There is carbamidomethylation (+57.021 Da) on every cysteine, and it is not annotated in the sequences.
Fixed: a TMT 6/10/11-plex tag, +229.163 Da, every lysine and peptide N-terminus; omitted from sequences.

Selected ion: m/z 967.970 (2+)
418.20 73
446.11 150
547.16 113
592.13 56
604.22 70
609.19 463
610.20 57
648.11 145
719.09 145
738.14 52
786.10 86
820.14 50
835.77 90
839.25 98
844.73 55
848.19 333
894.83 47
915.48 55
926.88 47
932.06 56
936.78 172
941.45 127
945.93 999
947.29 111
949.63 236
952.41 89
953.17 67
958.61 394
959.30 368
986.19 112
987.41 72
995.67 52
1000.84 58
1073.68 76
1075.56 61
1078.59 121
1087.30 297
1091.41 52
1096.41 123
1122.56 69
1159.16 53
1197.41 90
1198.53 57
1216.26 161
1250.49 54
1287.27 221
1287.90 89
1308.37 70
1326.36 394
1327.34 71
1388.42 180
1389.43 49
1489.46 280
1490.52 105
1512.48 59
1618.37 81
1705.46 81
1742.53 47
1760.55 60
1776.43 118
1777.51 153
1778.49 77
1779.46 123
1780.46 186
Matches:
* SETTAETFTEWTFR, probability 99%
Chemical formula: C84[13C]4H128N19[15N]O29; Explained intensity: 52%; Bond coverage: 12 of 13; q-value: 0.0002; Species: Mus musculus; Precursor neutral mass: 1933.925 Da; Stretches of unproven order: T12-F13
Marked peaks:
609.19: y4
958.61: prec-H2O++
1326.36: b10
848.19: b6
1087.30: y8
1489.46: y12
1287.27: y10
1388.42: y11
1216.26: y9
446.11: b2
648.11: b4
719.09: b5
1096.41: b8
547.16: b3
986.19: y7
1490.52: y12 M+1
839.25: y6
1197.41: b9
1618.37: y13
418.20: a2
1327.34: b10 M+1
1308.37: b10-H2O
1760.55: b13
1512.48: b11
1198.53: b9 M+1
610.20: y4 M+1
592.13: y4-NH3
738.14: y5
820.14: a6
1389.43: y11 M+1
1742.53: b13-H2O

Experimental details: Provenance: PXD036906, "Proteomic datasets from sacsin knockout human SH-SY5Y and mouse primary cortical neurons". Sample origin: Mus musculus. Cleavage enzyme: trypsin. The data were collected using CID fragmentation. MS2 resolution: low (0.5 m/z tolerance).